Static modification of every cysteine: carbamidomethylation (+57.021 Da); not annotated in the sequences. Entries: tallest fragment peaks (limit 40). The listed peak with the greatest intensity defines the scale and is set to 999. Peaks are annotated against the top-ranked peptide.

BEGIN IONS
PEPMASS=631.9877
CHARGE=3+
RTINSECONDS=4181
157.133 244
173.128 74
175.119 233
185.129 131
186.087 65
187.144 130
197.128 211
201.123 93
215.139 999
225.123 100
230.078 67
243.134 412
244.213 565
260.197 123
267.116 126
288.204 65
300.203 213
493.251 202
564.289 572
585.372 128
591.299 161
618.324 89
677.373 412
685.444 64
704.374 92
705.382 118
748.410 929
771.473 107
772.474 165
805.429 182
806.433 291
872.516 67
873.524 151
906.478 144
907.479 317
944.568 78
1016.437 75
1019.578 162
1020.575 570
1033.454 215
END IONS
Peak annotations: y1 +R = 175.119, y4 +NGF = 493.251, y5 +A = 564.289, y6 +I = 677.373, y7 +A = 748.410, b5 = 618.324, b9 = 1033.454, b9-NH3 = 1016.437
Putative IDs:
1. NKDFLENDGIAIANGFR (probable)
Modifications: none | Theoretical neutral mass: 1892.9381 Da | Bond coverage: 7 of 16 | Source protein: Iron hydrogenase, putative (EHI_159640, C4LX44) | Position in protein: 290-306 | Order not fixed by the main ion series: N1-L5, E6-G9, N14-F16

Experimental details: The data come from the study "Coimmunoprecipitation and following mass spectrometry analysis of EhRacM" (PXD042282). Biological source: Entamoeba histolytica HM-1:IMSS. The sample: strain: HM-1:IMSS; material: trophozoites; genotype: HA-EhRacM overexpression; treatment: DSP crosslinking; medium: BIS medium; extract: anti-HA co-immunoprecipitation eluate. Protease: trypsin. Instrument | Orbitrap Fusion Lumos.